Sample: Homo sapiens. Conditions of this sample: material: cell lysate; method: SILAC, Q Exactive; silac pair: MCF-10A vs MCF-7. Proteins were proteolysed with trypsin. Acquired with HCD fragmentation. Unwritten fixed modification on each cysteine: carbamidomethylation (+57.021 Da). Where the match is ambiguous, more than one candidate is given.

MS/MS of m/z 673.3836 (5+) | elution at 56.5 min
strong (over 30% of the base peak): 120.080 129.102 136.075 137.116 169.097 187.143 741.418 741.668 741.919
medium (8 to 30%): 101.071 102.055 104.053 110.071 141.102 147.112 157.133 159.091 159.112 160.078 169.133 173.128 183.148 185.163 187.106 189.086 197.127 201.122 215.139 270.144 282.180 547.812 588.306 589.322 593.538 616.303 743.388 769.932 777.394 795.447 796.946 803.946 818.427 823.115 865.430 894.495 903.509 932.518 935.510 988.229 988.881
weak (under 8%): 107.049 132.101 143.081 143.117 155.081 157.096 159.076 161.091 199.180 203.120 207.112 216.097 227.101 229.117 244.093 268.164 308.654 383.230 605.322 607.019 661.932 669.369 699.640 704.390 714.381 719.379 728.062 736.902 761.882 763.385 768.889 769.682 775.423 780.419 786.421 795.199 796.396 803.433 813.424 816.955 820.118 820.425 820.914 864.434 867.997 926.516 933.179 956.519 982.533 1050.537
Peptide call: VSTLPAITLKLGGKGYKLSPEDYTLKVSQAGK [highly likely, 90%]
Molecular formula: C153H256N38O46 | Mass error: -1.3 ppm | Protein: Cathepsin D (CTSD, P07339) | Taxon: Homo sapiens | Order not shown by the fragments: V1-S2, T3-L4, P5-I7, T8-L9, L11-K17, S19-E21, Y23-K26, V27-G31
Fragment annotation:
* 101.071 = Imm-Q
* 102.055 = Imm-E
* 129.102 = y1-H2O
* 136.075 = Imm-Y
* 147.112 = y1
* 159.112 = a2
* 169.097 = b2-H2O
* 187.106 = b2
* 270.144 = b3-H2O
* 383.230 = b4-H2O
* 547.812 = y10++
* 589.322 = y6
* 605.322 = y11++
* 761.882 = y14++
* 780.419 = y22+++
* 818.427 = y15++
* 823.115 = y23+++
* 894.495 = y25+++
* 988.229 = y28+++